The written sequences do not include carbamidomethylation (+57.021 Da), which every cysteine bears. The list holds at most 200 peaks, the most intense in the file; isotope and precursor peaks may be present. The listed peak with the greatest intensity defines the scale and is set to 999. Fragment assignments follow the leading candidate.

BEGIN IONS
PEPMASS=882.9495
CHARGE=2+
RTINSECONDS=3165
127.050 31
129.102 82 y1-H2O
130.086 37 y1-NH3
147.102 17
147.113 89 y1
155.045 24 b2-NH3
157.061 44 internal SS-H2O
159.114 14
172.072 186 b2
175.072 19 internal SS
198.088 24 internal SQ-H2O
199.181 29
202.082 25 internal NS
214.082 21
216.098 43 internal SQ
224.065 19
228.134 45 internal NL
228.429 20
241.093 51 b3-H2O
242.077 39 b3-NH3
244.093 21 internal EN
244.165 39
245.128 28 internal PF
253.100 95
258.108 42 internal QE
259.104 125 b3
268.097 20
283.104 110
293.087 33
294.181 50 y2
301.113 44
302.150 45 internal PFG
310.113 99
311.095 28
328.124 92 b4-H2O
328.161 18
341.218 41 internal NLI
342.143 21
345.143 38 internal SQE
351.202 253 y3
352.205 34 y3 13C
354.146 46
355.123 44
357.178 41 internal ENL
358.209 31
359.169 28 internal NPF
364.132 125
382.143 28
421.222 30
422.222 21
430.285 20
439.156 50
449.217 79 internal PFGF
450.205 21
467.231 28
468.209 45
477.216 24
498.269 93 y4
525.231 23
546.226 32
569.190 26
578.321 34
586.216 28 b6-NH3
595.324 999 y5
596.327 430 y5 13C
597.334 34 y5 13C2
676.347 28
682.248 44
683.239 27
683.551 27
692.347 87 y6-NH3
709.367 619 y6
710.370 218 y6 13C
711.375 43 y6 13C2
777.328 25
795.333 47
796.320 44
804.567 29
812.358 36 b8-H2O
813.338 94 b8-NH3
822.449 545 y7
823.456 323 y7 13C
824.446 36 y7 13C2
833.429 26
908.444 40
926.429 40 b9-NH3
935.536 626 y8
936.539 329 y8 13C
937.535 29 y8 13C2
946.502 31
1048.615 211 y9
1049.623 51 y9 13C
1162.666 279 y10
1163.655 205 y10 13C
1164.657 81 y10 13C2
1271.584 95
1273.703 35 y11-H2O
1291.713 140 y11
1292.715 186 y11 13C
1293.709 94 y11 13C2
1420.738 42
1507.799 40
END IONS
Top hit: GNSSQENLIINPFGFK
Posterior probability: 99%
Backbone bonds with an ion: 13 of 15 | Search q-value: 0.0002 | Precursor neutral mass: 1763.884 Da | Order not fixed by the main ion series: G1-N2, S4-Q5

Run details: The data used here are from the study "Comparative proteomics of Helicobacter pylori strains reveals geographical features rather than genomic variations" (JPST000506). The proteins were cleaved with trypsin.